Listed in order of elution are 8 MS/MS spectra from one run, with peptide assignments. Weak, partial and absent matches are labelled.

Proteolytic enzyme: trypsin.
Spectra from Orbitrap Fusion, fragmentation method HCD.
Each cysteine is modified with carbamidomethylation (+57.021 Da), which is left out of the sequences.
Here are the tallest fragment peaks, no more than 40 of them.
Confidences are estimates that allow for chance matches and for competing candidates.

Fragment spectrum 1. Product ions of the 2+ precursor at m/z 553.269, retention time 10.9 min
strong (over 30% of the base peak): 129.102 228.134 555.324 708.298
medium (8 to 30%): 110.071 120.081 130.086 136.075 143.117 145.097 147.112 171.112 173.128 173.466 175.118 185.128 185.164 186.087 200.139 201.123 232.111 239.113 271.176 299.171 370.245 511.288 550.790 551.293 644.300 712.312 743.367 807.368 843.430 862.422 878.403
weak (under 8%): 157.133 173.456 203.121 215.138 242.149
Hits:
  GGLAVGM(ox)ENNK, probability 90%
Cleavages seen: 4 of 10
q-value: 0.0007
Fragment matches: y1 at 147.112, y6 at 708.298, y7 at 807.368, y8 at 878.403, b3 at 228.134, b4 at 299.171, y1-H2O at 129.102, y1-NH3 at 130.086, y6-CH4SO at 644.300, y7-CH4SO at 743.367, a3 at 200.139, a4 at 271.176, internal GLA at 242.149

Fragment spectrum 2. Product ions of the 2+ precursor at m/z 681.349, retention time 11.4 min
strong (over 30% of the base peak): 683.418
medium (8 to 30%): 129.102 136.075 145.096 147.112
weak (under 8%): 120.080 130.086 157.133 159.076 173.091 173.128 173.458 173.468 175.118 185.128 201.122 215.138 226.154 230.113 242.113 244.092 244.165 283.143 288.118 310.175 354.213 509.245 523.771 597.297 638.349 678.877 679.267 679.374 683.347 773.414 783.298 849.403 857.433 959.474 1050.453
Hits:
  LSTTGESTVQNPK, probability 90%
Cleavages seen: 5 of 12
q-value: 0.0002
Fragment matches: y1 at 147.112, y2 at 244.165, y7 at 773.414, y9 at 959.474, b2 at 201.122, y1-H2O at 129.102, y1-NH3 at 130.086, y2-H2O at 226.154, a2 at 173.128

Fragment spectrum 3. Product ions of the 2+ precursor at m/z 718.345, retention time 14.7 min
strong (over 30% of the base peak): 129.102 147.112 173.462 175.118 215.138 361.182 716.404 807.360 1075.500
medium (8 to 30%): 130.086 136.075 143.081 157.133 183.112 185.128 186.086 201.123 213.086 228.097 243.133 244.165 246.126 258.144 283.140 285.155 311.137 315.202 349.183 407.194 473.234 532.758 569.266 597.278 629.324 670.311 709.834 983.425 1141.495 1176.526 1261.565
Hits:
  IEETRPFSDGER, probability 90%
Cleavages seen: 5 of 11
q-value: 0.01
Fragment matches: y1 at 175.118, y3 at 361.182, y7 at 807.360, y9^2+ at 532.758, y10^2+ at 597.278, b2 at 243.133, b5 at 629.324, b9 at 1075.500, b11 at 1261.565, y10-NH3 at 1176.526, a2 at 215.138, prec-NH3^2+ at 709.834

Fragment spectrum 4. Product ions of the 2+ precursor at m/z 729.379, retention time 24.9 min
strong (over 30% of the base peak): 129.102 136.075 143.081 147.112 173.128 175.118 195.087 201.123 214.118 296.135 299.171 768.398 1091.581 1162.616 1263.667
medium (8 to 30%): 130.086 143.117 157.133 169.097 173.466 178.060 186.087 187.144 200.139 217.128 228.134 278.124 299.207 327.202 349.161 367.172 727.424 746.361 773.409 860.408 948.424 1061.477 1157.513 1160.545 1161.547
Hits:
  GHTAPGLYSTLANR, probability 90%
Cleavages seen: 4 of 13
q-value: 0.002
Fragment matches: y1 at 175.118, y10 at 1091.581, y11 at 1162.616, y12 at 1263.667, b2 at 195.087, b3 at 296.135, b4 at 367.172, b3-H2O at 278.124, b4-H2O at 349.161, internal LAN at 299.171, Y immonium at 136.075

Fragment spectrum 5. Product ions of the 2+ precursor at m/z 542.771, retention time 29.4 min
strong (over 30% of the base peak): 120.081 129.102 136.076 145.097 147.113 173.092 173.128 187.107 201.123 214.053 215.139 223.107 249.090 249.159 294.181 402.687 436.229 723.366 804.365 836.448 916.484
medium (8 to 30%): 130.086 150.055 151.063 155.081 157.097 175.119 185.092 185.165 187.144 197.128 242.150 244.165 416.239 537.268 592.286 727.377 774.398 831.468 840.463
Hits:
  TM(ox)ISVNEFK, probability 99%
Cleavages seen: 5 of 8
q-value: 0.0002
Fragment matches: y1 at 147.113, y2 at 294.181, y4 at 537.268, y6 at 723.366, y7 at 836.448, b2 at 249.090, y1-H2O at 129.102, y1-NH3 at 130.086, b2-CH4SO at 185.092, F immonium at 120.081

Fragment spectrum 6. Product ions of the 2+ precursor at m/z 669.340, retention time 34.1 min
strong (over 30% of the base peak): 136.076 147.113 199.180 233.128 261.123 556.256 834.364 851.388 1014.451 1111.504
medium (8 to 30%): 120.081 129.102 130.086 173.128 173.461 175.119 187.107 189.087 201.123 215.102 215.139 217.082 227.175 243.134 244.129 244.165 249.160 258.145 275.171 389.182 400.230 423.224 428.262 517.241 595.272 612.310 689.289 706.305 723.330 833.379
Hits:
  ILPYQQGDFEK, probability 99%
Cleavages seen: 7 of 10
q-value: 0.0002
Fragment matches: y1 at 147.113, y3 at 423.224, y5 at 595.272, y6 at 723.330, y7 at 851.388, y8 at 1014.451, y9 at 1111.504, y9^2+ at 556.256, b2 at 227.175, y1-H2O at 129.102, y1-NH3 at 130.086, y2-H2O at 258.145, y6-NH3 at 706.305, y7-H2O at 833.379, y7-NH3 at 834.364, a2 at 199.180, internal PY-CO at 233.128, internal PY at 261.123, internal PYQ at 389.182, internal PYQQ at 517.241, internal PYQQGD at 689.289, F immonium at 120.081, Y immonium at 136.076

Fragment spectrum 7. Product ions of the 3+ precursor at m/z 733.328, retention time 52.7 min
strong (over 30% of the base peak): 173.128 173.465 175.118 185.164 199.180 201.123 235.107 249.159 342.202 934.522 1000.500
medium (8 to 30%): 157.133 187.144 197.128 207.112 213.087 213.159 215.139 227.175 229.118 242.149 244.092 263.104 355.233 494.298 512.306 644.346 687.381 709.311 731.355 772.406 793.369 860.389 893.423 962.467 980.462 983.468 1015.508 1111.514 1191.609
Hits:
  FCEHYYPDLIEHLSSCK, probability 60%
  none of these, probability 40%
Fragment matches: y6 at 731.355, y7 at 860.389

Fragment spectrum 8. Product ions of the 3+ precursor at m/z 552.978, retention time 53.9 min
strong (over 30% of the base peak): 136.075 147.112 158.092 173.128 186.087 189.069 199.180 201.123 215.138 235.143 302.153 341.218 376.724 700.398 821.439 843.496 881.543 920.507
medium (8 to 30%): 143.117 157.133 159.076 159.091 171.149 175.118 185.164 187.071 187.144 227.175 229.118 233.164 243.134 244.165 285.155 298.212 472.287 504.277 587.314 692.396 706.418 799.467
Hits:
  VVVLEVPSSGSVSELR, probability 60%
  none of these, probability 40%
Fragment matches: y1 at 175.118, y4 at 504.277, b3 at 298.212, y1-NH3 at 158.092, a2 at 171.149